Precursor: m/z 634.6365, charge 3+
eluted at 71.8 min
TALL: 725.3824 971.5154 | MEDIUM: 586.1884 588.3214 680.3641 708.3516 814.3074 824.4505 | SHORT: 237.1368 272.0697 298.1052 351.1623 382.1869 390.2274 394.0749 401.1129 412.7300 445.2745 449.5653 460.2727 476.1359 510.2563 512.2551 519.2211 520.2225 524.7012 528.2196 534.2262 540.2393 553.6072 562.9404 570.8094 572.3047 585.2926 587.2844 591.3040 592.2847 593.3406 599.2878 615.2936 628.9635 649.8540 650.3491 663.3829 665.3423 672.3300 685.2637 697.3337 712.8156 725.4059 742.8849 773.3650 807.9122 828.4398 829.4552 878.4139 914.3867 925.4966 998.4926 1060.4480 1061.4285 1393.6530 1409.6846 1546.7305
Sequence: QC[Carbamidomethyl]EGEVEVFVHQVWR - confident
Matched intensity: 52%
Bond coverage: 7 of 14
Protein: Scavenger receptor cysteine-rich type 1 protein M130-like (LOC109079764, A0A9Q9WYX2)
Order not fixed by the main ion series: Q1-E3, G4-E5, V6-V8, V13-R15
Ions assigned: 460.2727 [y3 +VWR]; 588.3214 [y4 +Q]; 725.3824 [y5 +H]; 824.4505 [y6 +V]; 412.7300 [y6++]; 971.5154 [y7 +F]; 649.8540 [y10++ +VEV]; 742.8849 [y12++ +GE]; 708.3516 [y5-NH3]; 878.4139 [y14-H2O++]; 272.0697 [b2-NH3]; 401.1129 [b3-NH3]; 586.1884 [b5-H2O]; 685.2637 [b6-H2O]; 814.3074 [b7-H2O]; 1060.4480 [b9-H2O]; 1061.4285 [b9-NH3]; 712.8156 [b12-H2O++]; 628.9635 [precursor-NH3+++]

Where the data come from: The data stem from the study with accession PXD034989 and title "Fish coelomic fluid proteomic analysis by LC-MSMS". Enzyme: trypsin. Measurements were performed with timsTOF Pro as the instrument.